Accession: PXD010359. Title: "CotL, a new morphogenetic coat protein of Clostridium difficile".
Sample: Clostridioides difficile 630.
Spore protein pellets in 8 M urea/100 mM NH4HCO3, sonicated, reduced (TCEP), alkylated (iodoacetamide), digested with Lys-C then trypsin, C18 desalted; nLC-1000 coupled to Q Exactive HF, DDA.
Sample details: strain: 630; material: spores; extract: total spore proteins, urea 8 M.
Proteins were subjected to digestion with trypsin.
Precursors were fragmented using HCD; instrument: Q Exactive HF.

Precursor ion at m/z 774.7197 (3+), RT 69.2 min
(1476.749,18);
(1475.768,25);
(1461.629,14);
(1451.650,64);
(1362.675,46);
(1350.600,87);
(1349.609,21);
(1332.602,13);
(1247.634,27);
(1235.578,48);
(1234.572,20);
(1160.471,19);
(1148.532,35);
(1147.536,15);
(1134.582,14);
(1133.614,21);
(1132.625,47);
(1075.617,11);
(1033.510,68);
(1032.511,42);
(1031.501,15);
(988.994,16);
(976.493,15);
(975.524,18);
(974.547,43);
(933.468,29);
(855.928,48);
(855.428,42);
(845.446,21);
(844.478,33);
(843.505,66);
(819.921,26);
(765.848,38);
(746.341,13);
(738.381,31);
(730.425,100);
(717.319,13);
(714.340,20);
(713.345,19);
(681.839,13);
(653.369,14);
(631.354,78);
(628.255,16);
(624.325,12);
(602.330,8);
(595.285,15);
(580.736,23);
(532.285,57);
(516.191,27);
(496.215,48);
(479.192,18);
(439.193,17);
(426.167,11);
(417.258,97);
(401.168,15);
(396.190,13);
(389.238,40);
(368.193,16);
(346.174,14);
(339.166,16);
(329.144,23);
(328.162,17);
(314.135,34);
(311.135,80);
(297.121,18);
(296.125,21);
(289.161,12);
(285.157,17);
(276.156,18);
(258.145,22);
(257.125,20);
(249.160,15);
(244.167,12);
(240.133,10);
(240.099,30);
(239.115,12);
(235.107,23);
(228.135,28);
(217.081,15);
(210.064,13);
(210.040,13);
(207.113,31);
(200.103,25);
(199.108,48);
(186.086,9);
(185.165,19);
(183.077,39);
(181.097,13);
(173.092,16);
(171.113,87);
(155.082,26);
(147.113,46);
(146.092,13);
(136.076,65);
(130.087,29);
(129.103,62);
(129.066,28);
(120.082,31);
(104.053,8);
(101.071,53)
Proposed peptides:
1. EAQQGVAYLDDGTMIVVDGGRK - confident, 99%
Mods: none
Elemental formula: C98H160N28O35S
Calculated monoisotopic mass: 2321.1322 Da
Explained intensity: 48%
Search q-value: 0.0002
From protein: Membrane protein (CD630_00290, Q18CB1)
Interpreted peaks:
730.43: y7
417.26: y4
311.14: b3-H2O
631.35: y6
843.51: y8
136.08: Imm-Y
129.10: y1-H2O
532.29: y5
101.07: Imm-Q
855.93: y16^2+i
496.22: b5-H2O
1132.63: y11
1362.68: y13
147.11: y1
974.55: y9
855.43: y16^2
183.08: b2-H2O
738.38: y14^2
933.47: y18^2
130.09: y1-NH3
228.14: GVA internal
1247.63: y12
819.92: y15^2
1475.77: y14
329.14: b3
328.16: AQQ internal
285.16: QGV internal
439.19: b4-H2O
173.09: a2
988.99: y19-NH3^2
401.17: LDDG internal
595.29: b6-H2O
1461.63: b14-H2O
681.84: y13^2
624.33: y12^2
104.05: Imm-M